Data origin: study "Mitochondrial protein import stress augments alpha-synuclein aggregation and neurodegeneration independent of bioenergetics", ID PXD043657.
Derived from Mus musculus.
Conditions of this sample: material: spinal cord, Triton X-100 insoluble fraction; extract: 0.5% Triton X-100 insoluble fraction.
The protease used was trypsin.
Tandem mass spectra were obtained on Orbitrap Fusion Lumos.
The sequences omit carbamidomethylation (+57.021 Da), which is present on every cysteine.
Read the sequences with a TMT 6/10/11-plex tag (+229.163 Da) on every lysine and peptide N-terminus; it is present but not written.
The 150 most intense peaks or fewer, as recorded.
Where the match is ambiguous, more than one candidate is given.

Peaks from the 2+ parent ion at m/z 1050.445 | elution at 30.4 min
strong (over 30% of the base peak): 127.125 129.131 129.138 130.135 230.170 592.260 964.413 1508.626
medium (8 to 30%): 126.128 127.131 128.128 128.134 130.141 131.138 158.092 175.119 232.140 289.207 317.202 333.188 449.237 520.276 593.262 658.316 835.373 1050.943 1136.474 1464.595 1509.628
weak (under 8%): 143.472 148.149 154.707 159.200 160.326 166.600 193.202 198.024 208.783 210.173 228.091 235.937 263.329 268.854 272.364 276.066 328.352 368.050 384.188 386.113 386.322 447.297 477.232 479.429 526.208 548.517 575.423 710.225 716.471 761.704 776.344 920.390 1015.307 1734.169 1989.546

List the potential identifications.
SCDPSGSTDECNVETGR [99%]

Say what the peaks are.
126.128 (tag reporter), 127.125 (tag reporter), 127.131 (tag reporter), 128.128 (tag reporter), 128.134 (tag reporter), 129.131 (tag reporter), 129.138 (tag reporter), 130.135 (tag reporter), 130.141 (tag reporter), 131.138 (tag reporter), 158.092 (y1-NH3+), 175.119 (y1+), 230.170 (intact tag), 232.140 (y2+), 276.066 (int. CD), 289.207 (a1+), 317.202 (b1+), 333.188 (y3+), 449.237 (a2+), 477.232 (b2+), 592.260 (b3+), 593.262 (b3+ isotope), 658.316 (y6-NH3+), 776.344 (b5+), 835.373 (y7+), 920.390 (b7+), 964.413 (y8+), 1136.474 (b9+), 1508.626 (y14+), 1509.628 (y14+ isotope)

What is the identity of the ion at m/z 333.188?
The m/z 333.188 peak is y3+, meaning the last 3 residues (TGR), charge 1+.

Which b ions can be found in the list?
b1, b2, b3, b5, b7 and b9.